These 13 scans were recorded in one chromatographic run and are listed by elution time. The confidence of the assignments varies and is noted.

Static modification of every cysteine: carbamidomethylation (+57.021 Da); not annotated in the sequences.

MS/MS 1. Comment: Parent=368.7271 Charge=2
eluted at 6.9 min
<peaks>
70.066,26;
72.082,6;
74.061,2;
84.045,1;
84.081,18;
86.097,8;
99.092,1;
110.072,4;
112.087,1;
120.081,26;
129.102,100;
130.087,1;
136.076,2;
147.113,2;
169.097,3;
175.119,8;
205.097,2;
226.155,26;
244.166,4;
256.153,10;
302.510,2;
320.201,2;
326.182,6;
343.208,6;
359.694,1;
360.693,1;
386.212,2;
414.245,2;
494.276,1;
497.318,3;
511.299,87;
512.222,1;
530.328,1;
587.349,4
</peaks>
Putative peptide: APARPPK
Est. probability: 0.65
Competing matches: none close
Fragment ions: 70.066 (imm P), 84.081 (imm K-NH3), 112.087 (imm R-NH3), 129.102 (y1-H2O), 130.087 (y1-NH3), 147.113 (y1), 169.097 (b2), 226.155 (y2-H2O), 244.166 (y2), 497.318 (y4)

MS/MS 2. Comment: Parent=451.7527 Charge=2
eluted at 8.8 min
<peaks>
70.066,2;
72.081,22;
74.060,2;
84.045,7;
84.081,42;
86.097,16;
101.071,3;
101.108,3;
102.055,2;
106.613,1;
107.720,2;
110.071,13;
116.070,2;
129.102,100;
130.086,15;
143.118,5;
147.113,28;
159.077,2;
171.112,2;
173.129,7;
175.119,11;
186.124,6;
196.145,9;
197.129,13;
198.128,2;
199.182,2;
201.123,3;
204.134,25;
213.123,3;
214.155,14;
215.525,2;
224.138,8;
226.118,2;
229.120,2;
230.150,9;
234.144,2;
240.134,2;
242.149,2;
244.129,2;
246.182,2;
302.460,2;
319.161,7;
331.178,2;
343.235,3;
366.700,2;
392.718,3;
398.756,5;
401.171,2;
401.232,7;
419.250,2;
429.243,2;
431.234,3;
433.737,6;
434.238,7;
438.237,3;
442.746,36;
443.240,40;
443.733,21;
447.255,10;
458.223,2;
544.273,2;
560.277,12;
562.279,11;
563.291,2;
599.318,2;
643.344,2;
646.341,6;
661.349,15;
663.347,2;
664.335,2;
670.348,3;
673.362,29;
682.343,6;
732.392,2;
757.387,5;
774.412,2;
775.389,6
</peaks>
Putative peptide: QLVDKDGK
Est. probability: 0.95
Competing matches: none close
Fragment ions: 72.081 (imm V), 84.045 (imm Q-NH3), 84.081 (imm K-NH3), 86.097 (imm L/I), 101.071 (a1), 101.108 (imm K), 129.102 (y1-H2O), 130.086 (y1-NH3), 147.113 (y1), 186.124 (y2-H2O), 204.134 (y2), 214.155 (a2), 224.138 (b2-H2O), 242.149 (b2), 244.129 (internal-DK), 319.161 (y3), 331.178 (y6++), 429.243 (y4-H2O), 438.237 (b4-H2O), 442.746 (precursor-H2O++), 443.240 (precursor-NH3++), 447.255 (y4), 458.223 (internal-VDKD), 544.273 (y5-H2O), 562.279 (y5), 643.344 (y6-H2O), 661.349 (y6), 682.343 (b6-NH3)

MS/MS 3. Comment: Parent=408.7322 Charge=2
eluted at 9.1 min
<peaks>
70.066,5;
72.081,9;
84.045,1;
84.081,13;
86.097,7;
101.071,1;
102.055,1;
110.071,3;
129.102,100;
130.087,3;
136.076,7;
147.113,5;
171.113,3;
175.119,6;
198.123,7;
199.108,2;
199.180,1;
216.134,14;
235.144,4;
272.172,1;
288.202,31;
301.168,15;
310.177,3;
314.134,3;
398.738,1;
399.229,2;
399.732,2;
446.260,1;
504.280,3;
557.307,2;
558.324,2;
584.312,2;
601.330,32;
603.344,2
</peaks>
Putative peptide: SKPTDIR
Est. probability: 0.55
Competing matches: none close
Fragment ions: 70.066 (imm P), 84.081 (imm K-NH3), 86.097 (imm L/I), 175.119 (y1), 198.123 (b2-H2O), 199.108 (b2-NH3), 216.134 (b2), 288.202 (y2), 301.168 (y5++), 314.134 (internal-PTD), 504.280 (y4), 601.330 (y5)

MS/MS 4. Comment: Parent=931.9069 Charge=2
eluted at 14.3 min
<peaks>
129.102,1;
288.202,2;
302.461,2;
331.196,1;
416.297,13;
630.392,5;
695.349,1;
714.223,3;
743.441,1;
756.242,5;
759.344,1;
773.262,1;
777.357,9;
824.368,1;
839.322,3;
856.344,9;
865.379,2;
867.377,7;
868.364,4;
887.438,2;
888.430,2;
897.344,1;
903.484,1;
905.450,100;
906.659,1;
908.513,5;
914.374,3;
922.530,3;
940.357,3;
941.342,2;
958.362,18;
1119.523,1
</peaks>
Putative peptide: no peptide assigned

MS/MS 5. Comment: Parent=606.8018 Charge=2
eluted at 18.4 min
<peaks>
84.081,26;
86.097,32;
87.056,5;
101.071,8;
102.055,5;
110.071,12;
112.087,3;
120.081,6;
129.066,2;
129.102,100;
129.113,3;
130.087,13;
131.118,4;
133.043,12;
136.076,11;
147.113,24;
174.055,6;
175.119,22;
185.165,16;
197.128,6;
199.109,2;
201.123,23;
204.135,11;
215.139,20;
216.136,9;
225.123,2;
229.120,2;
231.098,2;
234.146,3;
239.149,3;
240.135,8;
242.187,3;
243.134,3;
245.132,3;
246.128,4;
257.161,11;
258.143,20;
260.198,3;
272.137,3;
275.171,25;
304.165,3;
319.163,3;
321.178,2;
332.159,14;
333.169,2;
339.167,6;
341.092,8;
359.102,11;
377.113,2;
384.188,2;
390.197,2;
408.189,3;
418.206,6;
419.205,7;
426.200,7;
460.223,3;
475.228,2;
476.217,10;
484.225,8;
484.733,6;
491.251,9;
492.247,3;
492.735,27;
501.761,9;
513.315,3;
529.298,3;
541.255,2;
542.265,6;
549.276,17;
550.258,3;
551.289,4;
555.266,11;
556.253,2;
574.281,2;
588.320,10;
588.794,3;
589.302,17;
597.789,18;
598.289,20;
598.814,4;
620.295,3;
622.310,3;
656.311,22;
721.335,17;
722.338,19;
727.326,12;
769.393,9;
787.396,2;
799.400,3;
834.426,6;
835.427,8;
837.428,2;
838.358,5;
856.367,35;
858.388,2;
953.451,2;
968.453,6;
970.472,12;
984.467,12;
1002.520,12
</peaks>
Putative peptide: ELNSITHQDR
Est. probability: 0.90
Competing matches: none close
Fragment ions: 86.097 (imm L/I), 87.056 (imm N), 101.071 (imm Q), 102.055 (a1), 110.071 (imm H), 112.087 (imm R-NH3), 129.113 (imm R), 175.119 (y1), 215.139 (a2), 225.123 (b2-H2O), 243.134 (b2), 272.137 (y2-H2O), 339.167 (b3-H2O), 418.206 (y3), 426.200 (b4-H2O), 555.266 (y4), 598.289 (precursor-NH3++), 656.311 (y5), 769.393 (y6), 953.451 (y8-NH3), 970.472 (y8)

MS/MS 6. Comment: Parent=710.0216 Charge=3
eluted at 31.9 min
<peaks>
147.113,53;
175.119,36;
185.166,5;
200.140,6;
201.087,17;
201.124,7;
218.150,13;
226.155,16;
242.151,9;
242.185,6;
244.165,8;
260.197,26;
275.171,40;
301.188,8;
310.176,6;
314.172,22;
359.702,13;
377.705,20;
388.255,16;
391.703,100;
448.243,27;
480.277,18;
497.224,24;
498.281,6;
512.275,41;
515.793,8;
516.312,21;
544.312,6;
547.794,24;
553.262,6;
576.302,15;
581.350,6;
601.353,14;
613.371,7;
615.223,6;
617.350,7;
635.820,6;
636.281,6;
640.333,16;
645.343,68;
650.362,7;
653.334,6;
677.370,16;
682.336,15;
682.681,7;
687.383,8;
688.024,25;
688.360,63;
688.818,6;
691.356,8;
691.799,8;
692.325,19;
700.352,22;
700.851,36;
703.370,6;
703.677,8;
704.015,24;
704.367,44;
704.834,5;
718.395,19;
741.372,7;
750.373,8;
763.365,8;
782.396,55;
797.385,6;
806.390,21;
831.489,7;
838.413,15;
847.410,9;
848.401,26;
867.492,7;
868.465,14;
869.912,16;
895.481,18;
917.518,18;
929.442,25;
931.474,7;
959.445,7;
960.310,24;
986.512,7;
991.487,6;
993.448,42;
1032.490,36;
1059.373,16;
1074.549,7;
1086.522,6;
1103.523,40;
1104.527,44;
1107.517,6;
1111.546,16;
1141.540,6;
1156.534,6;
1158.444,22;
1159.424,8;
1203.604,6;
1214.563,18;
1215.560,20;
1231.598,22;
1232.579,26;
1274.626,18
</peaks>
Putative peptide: no reliable match

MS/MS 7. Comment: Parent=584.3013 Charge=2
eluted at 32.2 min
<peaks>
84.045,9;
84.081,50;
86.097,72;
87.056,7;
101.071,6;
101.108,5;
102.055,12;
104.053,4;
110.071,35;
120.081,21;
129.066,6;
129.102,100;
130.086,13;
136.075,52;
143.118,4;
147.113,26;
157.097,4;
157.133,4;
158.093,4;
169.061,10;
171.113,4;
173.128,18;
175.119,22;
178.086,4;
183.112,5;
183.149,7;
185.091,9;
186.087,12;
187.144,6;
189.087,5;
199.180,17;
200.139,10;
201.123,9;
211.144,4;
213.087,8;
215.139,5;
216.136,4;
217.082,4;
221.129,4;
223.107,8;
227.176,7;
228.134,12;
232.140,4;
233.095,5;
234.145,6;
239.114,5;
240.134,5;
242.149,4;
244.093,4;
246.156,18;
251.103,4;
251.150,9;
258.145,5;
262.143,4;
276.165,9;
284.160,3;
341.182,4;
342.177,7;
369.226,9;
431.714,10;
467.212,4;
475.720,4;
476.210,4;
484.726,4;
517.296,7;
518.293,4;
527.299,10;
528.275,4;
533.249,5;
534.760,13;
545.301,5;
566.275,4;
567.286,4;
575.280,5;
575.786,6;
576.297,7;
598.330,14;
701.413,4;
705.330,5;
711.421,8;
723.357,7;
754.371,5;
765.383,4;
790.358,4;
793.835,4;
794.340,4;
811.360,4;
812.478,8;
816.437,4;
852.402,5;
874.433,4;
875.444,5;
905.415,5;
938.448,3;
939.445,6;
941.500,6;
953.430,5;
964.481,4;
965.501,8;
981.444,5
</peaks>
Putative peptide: unidentified

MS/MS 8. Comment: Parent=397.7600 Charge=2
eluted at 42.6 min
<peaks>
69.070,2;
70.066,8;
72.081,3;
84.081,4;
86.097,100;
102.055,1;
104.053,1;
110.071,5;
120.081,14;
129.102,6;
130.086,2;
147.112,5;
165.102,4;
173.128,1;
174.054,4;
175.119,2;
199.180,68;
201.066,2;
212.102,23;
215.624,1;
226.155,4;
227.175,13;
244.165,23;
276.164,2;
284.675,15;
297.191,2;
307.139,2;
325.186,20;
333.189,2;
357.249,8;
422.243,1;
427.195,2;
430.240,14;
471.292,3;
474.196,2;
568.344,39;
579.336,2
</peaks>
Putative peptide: IIPNLPK
Est. probability: 0.85
Competing matches: none close
Fragment ions: 70.066 (imm P), 84.081 (imm K-NH3), 86.097 (imm L/I), 129.102 (y1-H2O), 130.086 (y1-NH3), 147.112 (y1), 199.180 (a2), 212.102 (internal-PN), 226.155 (y2-H2O), 227.175 (b2), 244.165 (y2), 276.164 (y5-NH3++), 284.675 (y5++), 325.186 (internal-IPN), 357.249 (y3), 471.292 (y4), 568.344 (y5)

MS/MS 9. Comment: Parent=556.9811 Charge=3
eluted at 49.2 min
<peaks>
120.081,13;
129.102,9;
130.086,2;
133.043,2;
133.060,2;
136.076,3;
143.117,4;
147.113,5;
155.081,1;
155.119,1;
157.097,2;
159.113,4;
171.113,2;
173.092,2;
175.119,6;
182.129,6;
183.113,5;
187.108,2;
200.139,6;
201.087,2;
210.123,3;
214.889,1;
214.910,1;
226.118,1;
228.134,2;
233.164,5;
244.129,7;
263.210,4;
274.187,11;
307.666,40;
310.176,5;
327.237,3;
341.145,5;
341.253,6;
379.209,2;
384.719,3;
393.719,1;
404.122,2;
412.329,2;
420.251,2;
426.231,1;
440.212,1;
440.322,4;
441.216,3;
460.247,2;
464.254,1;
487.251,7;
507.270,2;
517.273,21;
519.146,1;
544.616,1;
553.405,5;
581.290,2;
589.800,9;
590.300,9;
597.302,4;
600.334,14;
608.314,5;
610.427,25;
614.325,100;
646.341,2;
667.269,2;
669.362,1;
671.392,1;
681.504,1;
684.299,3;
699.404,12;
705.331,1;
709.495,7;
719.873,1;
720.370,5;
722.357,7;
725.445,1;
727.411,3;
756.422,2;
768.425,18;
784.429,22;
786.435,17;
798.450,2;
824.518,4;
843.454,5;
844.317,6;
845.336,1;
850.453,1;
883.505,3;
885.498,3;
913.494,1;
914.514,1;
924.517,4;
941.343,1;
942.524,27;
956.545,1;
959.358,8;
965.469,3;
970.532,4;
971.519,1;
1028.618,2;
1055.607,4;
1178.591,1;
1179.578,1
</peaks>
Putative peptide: none found

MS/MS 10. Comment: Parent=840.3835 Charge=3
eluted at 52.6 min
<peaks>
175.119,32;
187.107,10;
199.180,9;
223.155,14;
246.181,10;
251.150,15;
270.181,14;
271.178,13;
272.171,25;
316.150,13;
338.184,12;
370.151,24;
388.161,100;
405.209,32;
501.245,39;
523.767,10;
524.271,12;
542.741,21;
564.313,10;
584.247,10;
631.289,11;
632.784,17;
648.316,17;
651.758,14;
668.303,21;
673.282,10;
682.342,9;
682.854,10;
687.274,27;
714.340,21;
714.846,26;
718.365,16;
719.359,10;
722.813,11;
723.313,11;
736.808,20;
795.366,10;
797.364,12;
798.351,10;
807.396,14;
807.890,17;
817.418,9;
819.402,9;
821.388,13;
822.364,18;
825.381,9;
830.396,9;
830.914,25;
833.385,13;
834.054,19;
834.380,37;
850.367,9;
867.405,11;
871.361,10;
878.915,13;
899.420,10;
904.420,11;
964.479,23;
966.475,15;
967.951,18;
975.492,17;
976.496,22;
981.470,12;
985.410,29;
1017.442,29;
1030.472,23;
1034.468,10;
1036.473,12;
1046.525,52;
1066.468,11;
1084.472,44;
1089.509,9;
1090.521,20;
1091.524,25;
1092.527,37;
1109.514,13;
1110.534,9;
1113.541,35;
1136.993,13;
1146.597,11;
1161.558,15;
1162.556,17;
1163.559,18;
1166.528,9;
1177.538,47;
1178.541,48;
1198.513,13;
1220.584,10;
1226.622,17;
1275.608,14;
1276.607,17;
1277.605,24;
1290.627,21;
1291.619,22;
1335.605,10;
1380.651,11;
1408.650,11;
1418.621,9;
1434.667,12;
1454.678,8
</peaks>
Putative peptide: no confident match
A peptide near this m/z would explain some peaks: SYHIFYQM(ox)MSGAVK [z=2] - 246.181 (y2), 388.161 (b3), 501.245 (b4), 648.316 (b5), 867.405 (y8), 1030.472 (y9), 1177.538 (y10), 1290.627 (y11)

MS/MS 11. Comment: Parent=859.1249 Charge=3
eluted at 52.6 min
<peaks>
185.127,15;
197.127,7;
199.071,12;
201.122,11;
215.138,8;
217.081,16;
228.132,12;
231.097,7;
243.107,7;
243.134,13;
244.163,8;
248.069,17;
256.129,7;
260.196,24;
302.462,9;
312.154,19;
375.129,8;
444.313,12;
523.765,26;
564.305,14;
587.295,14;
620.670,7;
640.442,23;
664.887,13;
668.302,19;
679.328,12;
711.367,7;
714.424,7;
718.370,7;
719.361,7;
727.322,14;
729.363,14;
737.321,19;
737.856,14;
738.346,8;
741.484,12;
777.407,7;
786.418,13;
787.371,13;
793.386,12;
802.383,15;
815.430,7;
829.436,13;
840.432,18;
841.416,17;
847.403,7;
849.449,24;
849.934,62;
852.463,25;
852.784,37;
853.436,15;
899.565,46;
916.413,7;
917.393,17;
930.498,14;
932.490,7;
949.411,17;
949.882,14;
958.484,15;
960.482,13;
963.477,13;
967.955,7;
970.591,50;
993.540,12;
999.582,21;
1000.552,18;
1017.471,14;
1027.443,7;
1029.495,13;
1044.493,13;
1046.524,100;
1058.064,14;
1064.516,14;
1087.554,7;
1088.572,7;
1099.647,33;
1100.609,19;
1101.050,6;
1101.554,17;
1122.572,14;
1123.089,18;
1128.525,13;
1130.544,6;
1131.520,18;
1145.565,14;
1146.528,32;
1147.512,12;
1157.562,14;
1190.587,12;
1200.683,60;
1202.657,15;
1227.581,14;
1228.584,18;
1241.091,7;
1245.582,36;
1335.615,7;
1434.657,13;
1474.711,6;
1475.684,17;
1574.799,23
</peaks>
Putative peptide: no confident match

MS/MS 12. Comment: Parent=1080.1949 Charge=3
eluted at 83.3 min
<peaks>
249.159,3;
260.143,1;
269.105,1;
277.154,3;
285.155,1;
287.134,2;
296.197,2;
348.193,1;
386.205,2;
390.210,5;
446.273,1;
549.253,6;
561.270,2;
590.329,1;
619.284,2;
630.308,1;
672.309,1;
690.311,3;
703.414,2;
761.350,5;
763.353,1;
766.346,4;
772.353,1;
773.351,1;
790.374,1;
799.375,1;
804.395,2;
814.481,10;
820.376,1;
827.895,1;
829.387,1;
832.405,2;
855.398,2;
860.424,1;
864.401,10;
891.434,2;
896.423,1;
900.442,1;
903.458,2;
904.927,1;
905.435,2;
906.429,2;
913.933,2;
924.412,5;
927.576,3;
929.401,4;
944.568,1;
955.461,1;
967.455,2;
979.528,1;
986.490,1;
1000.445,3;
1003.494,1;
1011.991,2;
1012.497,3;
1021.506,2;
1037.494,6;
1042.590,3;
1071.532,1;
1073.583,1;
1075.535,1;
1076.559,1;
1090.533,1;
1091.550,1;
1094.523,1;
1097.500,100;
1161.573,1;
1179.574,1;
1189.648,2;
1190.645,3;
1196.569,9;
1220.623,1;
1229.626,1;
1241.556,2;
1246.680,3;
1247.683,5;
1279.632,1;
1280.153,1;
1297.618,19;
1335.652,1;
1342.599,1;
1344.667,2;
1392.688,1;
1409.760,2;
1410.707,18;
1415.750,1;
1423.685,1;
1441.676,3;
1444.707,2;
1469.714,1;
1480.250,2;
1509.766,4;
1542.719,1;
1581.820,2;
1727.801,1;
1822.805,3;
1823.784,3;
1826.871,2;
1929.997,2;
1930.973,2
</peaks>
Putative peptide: not identified
A peptide near this m/z would explain some peaks: M(ox)KETAEAYLGMTVTNAVITVPAYFNDSQR [z=3] - 390.210 (y3), 619.284 (y5), 766.346 (y6), 1000.445 (y8), 1097.500 (y9), 1196.569 (y10), 1241.556 (b11), 1297.618 (y11), 1342.599 (b12), 1410.707 (y12), 1441.676 (b13), 1509.766 (y13), 1542.719 (b14), 1727.801 (b16), 1826.871 (b17)

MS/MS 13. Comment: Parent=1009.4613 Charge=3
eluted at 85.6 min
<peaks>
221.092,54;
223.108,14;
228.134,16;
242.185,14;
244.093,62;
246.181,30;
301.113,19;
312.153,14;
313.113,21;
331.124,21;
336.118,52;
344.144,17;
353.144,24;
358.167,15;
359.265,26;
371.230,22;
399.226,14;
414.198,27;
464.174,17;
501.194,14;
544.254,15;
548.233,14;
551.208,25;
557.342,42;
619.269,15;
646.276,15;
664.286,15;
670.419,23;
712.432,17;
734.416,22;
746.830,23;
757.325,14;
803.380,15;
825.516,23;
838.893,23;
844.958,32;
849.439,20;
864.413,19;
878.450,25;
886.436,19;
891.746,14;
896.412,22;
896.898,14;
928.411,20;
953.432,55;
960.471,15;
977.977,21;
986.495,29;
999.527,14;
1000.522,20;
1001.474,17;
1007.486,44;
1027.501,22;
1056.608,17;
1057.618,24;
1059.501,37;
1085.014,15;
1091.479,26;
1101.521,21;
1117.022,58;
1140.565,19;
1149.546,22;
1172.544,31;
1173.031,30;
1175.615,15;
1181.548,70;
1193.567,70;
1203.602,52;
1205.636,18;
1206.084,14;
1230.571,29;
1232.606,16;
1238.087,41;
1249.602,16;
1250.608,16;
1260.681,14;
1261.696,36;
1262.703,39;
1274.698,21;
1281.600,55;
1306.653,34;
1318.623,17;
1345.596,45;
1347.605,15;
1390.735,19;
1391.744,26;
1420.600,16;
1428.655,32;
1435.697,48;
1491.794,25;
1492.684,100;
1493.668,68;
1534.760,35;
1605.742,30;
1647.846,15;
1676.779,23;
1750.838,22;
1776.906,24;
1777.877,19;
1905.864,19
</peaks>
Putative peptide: not identified
A peptide near this m/z would explain some peaks: GYDQSLEDVLNDAIFDEDHDEM(ox)VLVK [z=3] - 221.092 (b2), 246.181 (y2), 336.118 (b3), 359.265 (y3), 464.174 (b4), 551.208 (b5), 734.416 (y6), 849.439 (y7), 986.495 (y8), 1101.521 (y9), 1230.571 (y10), 1345.596 (y11), 1605.742 (y13), 1676.779 (y14), 1905.864 (y16)

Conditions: Species sampled: Nasonia vitripennis. Enzyme: trypsin. Acquired on Q Exactive HF.